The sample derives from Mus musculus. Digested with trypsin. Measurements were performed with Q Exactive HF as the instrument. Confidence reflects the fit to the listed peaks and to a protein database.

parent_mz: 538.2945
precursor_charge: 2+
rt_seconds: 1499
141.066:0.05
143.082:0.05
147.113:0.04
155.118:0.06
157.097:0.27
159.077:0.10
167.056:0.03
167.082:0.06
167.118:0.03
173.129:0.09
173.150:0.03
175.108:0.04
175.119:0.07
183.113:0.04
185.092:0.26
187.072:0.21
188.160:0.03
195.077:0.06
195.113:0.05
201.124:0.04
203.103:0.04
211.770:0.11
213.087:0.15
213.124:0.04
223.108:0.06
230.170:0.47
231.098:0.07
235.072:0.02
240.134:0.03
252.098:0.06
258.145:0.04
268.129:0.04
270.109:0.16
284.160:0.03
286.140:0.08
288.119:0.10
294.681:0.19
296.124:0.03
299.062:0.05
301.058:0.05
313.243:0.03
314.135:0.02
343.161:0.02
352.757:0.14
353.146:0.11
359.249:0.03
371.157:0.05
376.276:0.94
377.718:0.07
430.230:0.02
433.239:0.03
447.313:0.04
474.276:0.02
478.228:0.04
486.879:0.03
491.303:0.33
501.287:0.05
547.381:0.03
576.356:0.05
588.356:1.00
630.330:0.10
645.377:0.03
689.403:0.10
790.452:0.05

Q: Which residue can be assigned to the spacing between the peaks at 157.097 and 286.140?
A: They sit 129.043 apart, and that matches glutamate (E) (residue mass 129.043).

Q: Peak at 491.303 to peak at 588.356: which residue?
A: Gap 97.053: proline (P), residue mass 97.053.

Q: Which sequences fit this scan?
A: VGETTPDK(tmt)
ID confidence: high, 99%

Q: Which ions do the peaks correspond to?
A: 157.097 [b2+] | 159.077 [int. GE-CO] | 175.108 [int. TT-CO] | 185.092 [int. PD-CO] | 187.072 [int. GE] | 203.103 [int. TT] | 213.087 [int. PD] | 230.170 [cleaved tag] | 231.098 [int. ET] | 258.145 [a3+] | 268.129 [b3-H2O+] | 270.109 [int. GET-H2O] | 286.140 [b3+] | 288.119 [int. GET] | 296.124 [int. TPD-H2O] | 314.135 [int. TPD] | 359.249 [y1-NH3+] | 376.276 [y1+] | 474.276 [y2-NH3+] | 491.303 [y2+] | 588.356 [y3+] | 689.403 [y4+] | 790.452 [y5+]

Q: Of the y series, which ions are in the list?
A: y1, y2, y3, y4 and y5.